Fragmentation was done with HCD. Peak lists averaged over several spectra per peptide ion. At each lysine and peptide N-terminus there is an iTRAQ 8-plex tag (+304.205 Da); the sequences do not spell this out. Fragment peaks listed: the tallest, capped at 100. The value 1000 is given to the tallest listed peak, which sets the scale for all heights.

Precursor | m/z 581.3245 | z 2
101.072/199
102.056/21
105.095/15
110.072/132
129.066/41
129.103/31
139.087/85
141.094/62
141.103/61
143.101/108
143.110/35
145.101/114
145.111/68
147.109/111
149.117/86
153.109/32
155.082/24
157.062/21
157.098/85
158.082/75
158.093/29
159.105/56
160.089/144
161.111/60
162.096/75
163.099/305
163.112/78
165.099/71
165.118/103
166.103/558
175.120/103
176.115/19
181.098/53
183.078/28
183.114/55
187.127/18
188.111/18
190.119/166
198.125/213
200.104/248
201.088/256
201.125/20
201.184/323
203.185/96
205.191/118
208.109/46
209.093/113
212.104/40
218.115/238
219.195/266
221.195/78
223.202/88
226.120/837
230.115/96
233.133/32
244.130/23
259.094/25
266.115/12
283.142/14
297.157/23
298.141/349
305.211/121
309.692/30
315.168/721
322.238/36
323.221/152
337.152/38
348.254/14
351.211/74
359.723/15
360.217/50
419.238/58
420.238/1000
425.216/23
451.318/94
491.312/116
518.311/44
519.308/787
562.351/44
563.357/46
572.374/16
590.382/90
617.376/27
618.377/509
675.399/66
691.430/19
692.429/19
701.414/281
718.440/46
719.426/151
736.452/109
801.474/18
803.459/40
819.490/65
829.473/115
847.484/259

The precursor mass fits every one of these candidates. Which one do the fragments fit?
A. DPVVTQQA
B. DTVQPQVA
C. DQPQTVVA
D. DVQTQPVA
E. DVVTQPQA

Choice E (DVVTQPQA). Matched b and y ions by option: 2 for A, 1 for B, 1 for C, 2 for D and 7 for E.

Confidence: near certain
Fragment ions: 101.072 [Q immonium], 200.104 [y2-H2O], 201.088 [y2-NH3], 218.115 [y2], 297.157 [y3-H2O], 298.141 [y3-NH3], 305.211 [whole tag], 315.168 [y3], 420.238 [b1], 425.216 [y4-H2O], 491.312 [a2], 519.308 [b2], 590.382 [a3], 618.377 [b3], 691.430 [a4], 701.414 [b4-H2O], 719.426 [b4], 819.490 [a5], 829.473 [b5-H2O], 847.484 [b5]